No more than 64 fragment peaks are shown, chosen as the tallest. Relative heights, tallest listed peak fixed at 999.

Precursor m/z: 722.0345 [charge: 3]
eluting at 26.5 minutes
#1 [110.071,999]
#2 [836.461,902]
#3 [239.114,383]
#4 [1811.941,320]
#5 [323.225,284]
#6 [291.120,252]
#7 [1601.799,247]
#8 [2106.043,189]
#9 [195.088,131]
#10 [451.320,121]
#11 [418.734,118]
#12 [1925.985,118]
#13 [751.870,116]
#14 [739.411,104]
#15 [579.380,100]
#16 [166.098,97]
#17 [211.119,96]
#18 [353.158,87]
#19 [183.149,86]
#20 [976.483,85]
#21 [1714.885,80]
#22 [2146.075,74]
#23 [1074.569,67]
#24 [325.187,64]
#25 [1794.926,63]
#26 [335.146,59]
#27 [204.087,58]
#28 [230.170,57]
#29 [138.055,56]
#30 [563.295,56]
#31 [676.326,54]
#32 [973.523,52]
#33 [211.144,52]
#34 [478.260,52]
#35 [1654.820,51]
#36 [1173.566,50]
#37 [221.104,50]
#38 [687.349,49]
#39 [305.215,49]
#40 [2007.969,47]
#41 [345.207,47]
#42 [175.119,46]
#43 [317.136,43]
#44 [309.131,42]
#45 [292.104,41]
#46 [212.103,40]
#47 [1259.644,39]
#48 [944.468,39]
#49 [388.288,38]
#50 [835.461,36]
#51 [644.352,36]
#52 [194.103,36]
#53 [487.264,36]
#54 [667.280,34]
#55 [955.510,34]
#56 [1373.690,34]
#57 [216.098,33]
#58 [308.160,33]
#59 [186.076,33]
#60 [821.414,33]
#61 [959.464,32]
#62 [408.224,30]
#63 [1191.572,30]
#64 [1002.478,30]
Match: HTNPIVENGQTHPC[Carbamidomethyl]QK[TMTpro], probability 0.99
Molecular formula: C85[13C]7H147N27[15N]2O29S | Precursor mass error: +0.0 ppm | Matched intensity: 69% | Bond coverage: 13 of 15 | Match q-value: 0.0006 | Protein match: Transportin 3 (Tnpo3, D4AAM0) | Residues: 621-636 | Organism: Rattus norvegicus | Residues whose order the peaks leave open: H1-T2, G9-Q10
Marked peaks:
mz,ion
451.320,y1
579.380,y2
739.411,y3
836.461,y4
418.734,y4^2
973.523,y5
487.264,y5^2
1074.569,y6
1259.644,y8
1373.690,y9
687.349,y9^2
751.870,y10^2
1601.799,y11
1714.885,y12
1811.941,y13
1925.985,y14
239.114,b2
353.158,b3
563.295,b5
1191.572,b11
1794.926,y13-NH3
221.104,b2-H2O
335.146,b3-H2O
644.352,b6-H2O
1173.566,b11-H2O
211.119,a2
183.149,internal PI-CO
211.144,internal PI
212.103,internal NP
216.098,internal TN
325.187,internal NPI
110.071,immonium H
305.215,tag ion

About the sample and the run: The sample was sourced from Rattus norvegicus. Experimental condition: material: hippocampus; time: young adult (8 weeks old at start); tmt mix: ethanol gavage and water gavage rats; fraction: 12. Protease for the digest: trypsin. The experiment used Q Exactive HF as its mass spectrometer.